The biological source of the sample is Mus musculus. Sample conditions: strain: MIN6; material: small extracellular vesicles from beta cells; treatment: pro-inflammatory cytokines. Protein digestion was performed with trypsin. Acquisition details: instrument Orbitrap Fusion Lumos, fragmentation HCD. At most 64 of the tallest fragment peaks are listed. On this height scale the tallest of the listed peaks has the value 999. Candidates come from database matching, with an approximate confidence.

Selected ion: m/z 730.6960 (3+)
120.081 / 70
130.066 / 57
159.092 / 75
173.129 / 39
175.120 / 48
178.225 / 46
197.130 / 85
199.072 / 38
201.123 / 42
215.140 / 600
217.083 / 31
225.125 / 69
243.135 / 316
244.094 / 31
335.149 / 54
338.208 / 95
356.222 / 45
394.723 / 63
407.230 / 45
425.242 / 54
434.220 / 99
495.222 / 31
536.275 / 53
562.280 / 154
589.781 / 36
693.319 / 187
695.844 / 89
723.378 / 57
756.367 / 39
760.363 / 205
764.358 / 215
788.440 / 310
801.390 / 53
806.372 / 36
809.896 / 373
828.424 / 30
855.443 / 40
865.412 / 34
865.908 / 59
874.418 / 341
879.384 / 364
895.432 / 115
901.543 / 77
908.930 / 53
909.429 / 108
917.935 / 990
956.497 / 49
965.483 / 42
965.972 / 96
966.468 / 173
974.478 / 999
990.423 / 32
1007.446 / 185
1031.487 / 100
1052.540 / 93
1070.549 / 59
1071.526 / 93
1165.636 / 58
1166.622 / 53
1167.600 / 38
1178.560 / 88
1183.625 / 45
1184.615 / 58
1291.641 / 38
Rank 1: EILSEVERNLQDAMQVC[Carbamidomethyl]R, 99%
Modifications: carbamidomethylation on C17
Calculated mass: 2189.0569 Da
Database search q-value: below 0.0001
Organism: Mus musculus
Precursor neutral mass: 2189.066 Da
Order not fixed by the main ion series: E1-I2, R8-N9
Interpreted peaks:
y16++	974.478
y15++	917.935
a2	215.140
y13++	809.896
y7	879.384
y14++	874.418
b2	243.135
y6	764.358
y12++	760.363
y5	693.319
y8	1007.446
y16-NH3++ iso1	966.468
y4	562.280
y15-NH3++	909.429
y3	434.220
y16-NH3++	965.972
b3-H2O	338.208
b9-H2O	1052.540
y11++	695.844
b2-H2O	225.125
y14-NH3++	865.908
b9	1070.549
b10-H2O	1165.636
y2	335.149
b4-H2O	425.242
y13-NH3++	801.390
b10-NH3	1166.622
y15-H2O++	908.930
y1	175.120
b3	356.222
LS internal	201.123
LS-CO internal	173.129
SE-H2O internal	199.072
y14-H2O++	865.412
y8-NH3	990.423
SE internal	217.083
QD internal	244.094
y8-H2O++	495.222